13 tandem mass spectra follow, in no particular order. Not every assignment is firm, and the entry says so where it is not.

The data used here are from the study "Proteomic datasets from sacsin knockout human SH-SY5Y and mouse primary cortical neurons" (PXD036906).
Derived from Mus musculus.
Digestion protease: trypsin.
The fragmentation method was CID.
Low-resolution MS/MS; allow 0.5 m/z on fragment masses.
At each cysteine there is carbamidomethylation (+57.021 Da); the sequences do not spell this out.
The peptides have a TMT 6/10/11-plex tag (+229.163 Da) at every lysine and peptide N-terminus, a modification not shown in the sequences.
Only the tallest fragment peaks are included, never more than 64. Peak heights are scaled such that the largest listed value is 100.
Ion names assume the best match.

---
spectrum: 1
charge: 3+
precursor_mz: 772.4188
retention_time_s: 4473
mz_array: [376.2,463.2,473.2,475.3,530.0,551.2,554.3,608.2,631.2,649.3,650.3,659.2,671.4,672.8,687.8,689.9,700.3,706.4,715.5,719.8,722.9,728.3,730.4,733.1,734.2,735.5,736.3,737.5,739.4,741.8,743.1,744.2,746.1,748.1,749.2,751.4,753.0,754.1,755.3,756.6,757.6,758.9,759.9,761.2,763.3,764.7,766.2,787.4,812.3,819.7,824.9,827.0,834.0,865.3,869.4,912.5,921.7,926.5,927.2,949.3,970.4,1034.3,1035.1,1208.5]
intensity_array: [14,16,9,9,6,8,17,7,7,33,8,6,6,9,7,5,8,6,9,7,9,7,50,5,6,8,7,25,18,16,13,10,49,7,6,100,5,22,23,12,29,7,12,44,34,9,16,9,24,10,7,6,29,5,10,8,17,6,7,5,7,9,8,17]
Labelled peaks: no ion series assigned
Top hit: not identified

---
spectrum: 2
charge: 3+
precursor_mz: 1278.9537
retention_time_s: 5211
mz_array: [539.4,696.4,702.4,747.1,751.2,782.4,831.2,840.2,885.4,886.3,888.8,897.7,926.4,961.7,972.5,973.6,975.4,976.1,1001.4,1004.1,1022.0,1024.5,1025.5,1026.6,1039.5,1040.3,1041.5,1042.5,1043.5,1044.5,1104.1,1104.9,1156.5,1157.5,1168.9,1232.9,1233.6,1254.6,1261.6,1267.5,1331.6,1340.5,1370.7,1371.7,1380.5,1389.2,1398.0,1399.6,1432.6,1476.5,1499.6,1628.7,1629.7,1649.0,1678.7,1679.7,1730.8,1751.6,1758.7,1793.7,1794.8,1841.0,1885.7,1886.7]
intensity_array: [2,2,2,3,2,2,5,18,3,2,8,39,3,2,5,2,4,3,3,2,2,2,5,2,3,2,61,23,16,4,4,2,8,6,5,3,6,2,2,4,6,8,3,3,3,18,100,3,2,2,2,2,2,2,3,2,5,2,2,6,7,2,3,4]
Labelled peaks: no ion series assigned
Top hit: no confident match

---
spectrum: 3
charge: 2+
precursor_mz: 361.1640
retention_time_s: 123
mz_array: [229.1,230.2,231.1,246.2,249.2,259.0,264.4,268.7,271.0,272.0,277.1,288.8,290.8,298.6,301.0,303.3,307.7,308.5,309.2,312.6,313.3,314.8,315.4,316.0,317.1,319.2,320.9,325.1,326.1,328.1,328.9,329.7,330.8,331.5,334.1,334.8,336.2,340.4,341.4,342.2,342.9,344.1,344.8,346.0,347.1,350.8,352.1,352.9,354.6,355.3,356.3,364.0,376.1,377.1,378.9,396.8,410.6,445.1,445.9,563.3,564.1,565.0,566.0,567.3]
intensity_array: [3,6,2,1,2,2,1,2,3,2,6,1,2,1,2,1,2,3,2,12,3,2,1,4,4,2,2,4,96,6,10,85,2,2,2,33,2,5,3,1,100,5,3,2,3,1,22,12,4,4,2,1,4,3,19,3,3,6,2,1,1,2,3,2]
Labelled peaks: no ion series assigned
Top hit: no reliable match

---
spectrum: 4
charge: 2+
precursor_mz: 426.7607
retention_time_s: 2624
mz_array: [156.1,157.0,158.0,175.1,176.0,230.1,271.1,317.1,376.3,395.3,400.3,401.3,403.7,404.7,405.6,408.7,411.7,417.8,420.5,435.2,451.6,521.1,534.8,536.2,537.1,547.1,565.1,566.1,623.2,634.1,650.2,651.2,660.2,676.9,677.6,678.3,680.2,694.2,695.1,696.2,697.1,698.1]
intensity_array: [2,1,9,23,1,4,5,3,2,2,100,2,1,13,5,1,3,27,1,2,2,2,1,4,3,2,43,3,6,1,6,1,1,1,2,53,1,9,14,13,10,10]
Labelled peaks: no ion series assigned
Top hit: unidentified

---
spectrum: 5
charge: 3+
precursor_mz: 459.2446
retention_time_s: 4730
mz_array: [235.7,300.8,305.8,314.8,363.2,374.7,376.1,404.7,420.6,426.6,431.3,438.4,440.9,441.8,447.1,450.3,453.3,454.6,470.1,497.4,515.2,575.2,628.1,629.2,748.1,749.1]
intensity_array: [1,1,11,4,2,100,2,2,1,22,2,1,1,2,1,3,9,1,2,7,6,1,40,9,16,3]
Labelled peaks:
363.2,b5++
374.7,y6++
426.6,prec-H3PO4+++
431.3,y7++
470.1,y4+
515.2,b3+
628.1,b4+
629.2,b4+ M+1
748.1,y6+
749.1,y6+ M+1
Top hit: TPSLPT[Phospho]PPTR
Confidence in the match: moderate

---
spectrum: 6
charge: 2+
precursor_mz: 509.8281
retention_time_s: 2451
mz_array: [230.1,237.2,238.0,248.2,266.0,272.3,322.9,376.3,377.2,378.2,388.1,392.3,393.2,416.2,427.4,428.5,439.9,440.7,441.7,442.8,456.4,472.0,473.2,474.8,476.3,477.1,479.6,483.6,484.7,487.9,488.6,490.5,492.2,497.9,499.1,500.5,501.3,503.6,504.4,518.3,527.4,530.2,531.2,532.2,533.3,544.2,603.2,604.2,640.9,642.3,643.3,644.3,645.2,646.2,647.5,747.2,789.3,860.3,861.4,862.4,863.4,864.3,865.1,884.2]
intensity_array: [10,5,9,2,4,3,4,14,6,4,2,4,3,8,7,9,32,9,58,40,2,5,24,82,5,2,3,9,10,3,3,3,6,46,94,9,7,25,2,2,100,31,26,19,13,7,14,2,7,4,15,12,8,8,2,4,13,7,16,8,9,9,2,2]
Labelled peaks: no ion series assigned
Top hit: unknown

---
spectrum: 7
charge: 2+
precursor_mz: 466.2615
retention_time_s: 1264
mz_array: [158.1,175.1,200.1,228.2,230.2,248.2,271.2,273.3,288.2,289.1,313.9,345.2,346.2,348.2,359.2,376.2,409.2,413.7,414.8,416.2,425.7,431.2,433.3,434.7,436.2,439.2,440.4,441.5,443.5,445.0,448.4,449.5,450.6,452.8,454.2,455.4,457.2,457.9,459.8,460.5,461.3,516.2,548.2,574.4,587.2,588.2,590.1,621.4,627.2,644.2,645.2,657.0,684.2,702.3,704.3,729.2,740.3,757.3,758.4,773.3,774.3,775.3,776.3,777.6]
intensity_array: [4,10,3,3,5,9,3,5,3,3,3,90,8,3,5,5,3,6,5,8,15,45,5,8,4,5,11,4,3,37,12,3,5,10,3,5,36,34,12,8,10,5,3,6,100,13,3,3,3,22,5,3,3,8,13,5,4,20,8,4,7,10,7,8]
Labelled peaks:
158.1,y1-NH3+
175.1,y1+
288.2,y2+
345.2,y3+
454.2,b3-H2O+
457.2,prec-H2O++
460.5,y4+
574.4,y5+
587.2,b4+
588.2,b4+ M+1
644.2,b5+
740.3,b6-NH3+
757.3,b6+
758.4,b6+ M+1
Top hit: GANDGIR
Confidence in the match: strong
Calculated monoisotopic mass: 930.5086 Da | Precursor mass error: -0.1 ppm | Matched intensity: 46% | Bond coverage: 5 of 6 | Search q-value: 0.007 | From protein: FYVE and coiled-coil domain-containing protein 1 (Fyco1, Q8VDC1) | Species: Mus musculus

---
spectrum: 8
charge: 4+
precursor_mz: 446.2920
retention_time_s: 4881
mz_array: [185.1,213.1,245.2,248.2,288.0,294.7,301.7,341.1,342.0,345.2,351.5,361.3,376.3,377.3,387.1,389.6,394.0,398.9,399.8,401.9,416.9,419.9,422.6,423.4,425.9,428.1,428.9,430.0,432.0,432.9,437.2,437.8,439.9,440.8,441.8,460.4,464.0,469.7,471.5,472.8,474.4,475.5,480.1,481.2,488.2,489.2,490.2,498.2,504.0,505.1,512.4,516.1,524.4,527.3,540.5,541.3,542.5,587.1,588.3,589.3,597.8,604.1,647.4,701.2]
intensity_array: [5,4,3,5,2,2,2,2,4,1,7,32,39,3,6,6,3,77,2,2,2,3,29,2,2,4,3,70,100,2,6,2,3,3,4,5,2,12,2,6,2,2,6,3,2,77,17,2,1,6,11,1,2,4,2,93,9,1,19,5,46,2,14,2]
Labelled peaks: no ion series assigned
Top hit: no reliable match

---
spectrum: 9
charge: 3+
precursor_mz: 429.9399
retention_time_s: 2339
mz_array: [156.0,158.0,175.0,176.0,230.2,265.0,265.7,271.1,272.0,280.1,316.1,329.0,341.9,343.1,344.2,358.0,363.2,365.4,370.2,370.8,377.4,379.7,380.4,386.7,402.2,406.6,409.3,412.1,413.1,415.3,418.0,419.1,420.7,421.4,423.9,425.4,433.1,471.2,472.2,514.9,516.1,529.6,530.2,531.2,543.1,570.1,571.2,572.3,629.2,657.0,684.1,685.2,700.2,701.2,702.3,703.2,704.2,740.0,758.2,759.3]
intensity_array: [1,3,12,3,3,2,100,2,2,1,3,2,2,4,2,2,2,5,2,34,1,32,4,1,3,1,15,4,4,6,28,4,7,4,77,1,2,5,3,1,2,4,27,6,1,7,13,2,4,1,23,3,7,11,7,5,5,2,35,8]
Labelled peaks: no ion series assigned
Top hit: not identified

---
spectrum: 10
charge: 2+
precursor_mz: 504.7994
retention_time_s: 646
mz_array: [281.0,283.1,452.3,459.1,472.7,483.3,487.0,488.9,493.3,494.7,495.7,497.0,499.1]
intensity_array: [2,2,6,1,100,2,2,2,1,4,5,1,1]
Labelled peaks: no ion series assigned
Top hit: none found

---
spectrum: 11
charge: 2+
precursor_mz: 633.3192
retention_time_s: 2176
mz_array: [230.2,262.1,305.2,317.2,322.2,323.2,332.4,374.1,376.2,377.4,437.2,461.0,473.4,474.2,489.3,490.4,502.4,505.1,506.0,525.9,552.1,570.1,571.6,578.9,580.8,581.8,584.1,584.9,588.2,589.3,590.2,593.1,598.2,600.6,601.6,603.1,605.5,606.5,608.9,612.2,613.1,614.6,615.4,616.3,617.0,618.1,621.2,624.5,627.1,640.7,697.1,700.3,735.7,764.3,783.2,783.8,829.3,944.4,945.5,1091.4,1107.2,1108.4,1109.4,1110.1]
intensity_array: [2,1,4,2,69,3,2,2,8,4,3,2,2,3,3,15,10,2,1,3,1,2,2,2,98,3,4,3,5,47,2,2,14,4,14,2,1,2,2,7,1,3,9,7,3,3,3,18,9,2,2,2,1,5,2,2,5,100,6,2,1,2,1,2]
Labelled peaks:
322.2,y2+
437.2,y3+
474.2,a3+
502.4,b3+
624.5,prec-H2O++
764.3,y6+
829.3,b6+
944.4,b7+
945.5,b7+ M+1
1091.4,b8+
Top hit: SGQPTEDFR
Confidence in the match: moderate

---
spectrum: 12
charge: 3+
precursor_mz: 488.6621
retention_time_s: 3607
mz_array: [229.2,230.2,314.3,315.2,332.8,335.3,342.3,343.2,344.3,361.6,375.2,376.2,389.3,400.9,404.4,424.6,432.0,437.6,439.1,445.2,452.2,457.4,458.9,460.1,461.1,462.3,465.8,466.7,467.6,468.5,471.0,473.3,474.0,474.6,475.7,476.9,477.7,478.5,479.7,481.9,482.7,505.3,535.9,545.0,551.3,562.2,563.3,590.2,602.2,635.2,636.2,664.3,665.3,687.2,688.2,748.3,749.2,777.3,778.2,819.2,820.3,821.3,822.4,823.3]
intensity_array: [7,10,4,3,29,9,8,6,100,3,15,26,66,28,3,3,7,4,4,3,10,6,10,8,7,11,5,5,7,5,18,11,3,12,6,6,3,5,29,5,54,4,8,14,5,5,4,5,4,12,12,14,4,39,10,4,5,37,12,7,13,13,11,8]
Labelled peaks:
332.8,b4++
344.3,y4++
376.2,y1+
389.3,b5++
400.9,y5++
482.7,prec-H2O+++
535.9,b8-H2O++
545.0,b8++
551.3,b3+
590.2,y3+
664.3,b4+
665.3,b4+ M+1
687.2,y4+
688.2,y4+ M+1
777.3,b5+
778.2,b5+ M+1
Top hit: AHLLLPTLK
Confidence in the match: moderate

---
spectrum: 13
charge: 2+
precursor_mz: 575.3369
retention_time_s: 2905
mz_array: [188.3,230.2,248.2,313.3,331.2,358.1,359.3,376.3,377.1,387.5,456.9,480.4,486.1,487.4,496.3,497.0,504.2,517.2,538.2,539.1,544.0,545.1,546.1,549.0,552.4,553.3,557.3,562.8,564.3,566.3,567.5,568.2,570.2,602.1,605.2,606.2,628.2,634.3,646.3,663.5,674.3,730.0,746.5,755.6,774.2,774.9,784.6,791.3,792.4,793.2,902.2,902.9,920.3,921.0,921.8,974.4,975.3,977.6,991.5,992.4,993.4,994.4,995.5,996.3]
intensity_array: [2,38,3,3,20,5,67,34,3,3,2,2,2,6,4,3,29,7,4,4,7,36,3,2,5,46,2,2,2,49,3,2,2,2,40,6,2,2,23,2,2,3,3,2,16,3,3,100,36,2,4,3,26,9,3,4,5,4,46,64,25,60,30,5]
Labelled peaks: no ion series assigned
Top hit: unidentified